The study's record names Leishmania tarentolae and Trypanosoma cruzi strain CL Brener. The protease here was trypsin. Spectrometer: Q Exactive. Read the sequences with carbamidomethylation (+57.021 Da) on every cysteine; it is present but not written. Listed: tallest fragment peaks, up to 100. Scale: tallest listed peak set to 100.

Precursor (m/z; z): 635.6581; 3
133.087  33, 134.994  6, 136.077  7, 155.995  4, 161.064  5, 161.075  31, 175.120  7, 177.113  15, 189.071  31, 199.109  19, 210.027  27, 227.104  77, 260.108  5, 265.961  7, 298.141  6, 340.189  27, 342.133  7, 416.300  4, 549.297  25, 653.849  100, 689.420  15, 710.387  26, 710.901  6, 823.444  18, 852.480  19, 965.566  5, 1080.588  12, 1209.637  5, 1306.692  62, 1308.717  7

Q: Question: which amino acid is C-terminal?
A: R (arginine).

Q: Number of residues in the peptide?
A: 16 amino acid residues.

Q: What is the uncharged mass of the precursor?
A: First m/z − 1.00728, then × 3: 1903.952 Da.

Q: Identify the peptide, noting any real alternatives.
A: GMAPEIPEDLYCLIKR (prob. 0.99)

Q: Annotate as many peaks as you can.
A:
* 136.077 = immonium Y
* 161.075 = a2
* 175.120 = y1
* 189.071 = b2
* 199.109 = internal PE-CO
* 227.104 = internal PE
* 260.108 = b3
* 298.141 = internal APE
* 340.189 = internal PEI
* 342.133 = internal PED
* 416.300 = y3
* 549.297 = y13^3+
* 653.849 = y10^2+
* 689.420 = y5
* 710.387 = y11^2+
* 823.444 = y13^2+
* 852.480 = y6
* 965.566 = y7
* 1080.588 = y8
* 1209.637 = y9
* 1306.692 = y10